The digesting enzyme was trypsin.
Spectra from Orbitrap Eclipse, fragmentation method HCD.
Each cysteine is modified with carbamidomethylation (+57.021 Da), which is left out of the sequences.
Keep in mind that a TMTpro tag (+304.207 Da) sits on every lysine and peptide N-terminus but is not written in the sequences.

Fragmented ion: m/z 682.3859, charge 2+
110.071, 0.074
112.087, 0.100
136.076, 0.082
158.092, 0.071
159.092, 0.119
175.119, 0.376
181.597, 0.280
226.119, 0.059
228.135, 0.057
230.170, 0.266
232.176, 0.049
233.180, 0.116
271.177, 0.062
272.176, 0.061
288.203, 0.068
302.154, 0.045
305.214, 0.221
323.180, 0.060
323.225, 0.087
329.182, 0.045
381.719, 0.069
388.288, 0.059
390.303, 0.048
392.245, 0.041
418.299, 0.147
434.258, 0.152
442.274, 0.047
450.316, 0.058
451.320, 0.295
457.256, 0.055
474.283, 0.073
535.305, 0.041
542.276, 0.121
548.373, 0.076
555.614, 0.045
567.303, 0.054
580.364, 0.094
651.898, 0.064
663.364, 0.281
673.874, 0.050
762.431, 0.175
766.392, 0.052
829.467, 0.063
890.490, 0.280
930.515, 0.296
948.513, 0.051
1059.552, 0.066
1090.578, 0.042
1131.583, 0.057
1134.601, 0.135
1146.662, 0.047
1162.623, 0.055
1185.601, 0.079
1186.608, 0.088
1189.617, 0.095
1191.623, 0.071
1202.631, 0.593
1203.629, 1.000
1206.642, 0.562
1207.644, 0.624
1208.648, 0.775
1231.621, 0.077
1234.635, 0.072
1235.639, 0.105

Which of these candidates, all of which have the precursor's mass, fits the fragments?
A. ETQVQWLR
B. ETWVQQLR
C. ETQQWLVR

The peptide is ETQVQWLR (A). Matched b and y fragment ions: 10 for A, 8 for B and 8 for C.

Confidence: 0.99
Assignments:
* 112.087 = imm(R-17)
* 158.092 = y1-17
* 159.092 = imm(W)
* 175.119 = y1
* 271.177 = y2-17
* 288.203 = y2
* 305.214 = intact tag
* 329.182 = int TQV
* 434.258 = b1
* 457.256 = y3-17
* 474.283 = y3
* 535.305 = b2
* 542.276 = int QVQW
* 663.364 = b3
* 673.874 = precursor-17^2+
* 762.431 = b4
* 829.467 = y6
* 890.490 = b5
* 930.515 = y7
* 1059.552 = b6-17